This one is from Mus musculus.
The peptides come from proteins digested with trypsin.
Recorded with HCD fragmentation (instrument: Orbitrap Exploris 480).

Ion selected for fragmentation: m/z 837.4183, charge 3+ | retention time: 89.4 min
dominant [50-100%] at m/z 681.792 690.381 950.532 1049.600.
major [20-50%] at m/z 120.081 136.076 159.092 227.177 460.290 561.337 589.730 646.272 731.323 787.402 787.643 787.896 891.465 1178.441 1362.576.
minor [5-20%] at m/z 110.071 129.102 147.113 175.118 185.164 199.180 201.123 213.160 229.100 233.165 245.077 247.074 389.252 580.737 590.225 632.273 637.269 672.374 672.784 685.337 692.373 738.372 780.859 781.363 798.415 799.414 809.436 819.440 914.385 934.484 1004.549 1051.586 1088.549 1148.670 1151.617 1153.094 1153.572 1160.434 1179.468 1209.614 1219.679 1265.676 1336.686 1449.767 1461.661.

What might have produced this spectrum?
1. EDEDDKTVMDLAVVLFETATLR (prob. 99%)

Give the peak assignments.
120.081 [imm F], 175.118 [y1], 185.164 [internal VL-CO], 201.123 [internal TV], 213.160 [internal VL], 245.077 [b2], 247.074 [internal MD], 389.252 [y3], 460.290 [y4], 561.337 [y5], 589.730 [b10²⁺], 637.269 [b11-H2O²⁺], 646.272 [b11²⁺], 672.374 [y6-H2O], 672.784 [b12-H2O²⁺], 681.792 [b12²⁺], 690.381 [y6], 731.323 [b13²⁺], 780.859 [b14²⁺], 781.363 [b14²⁺ 13C], 819.440 [y7-H2O], 914.385 [b8-H2O], 950.532 [y8], 1049.600 [y9], 1148.670 [y10], 1160.434 [b10-H2O], 1362.576 [b12]

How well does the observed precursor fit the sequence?
A theoretical m/z of 837.4159 puts the error at +2.9 ppm.

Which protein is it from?
Endoplasmin (Hsp90b1, P08113), residues 703 to 724.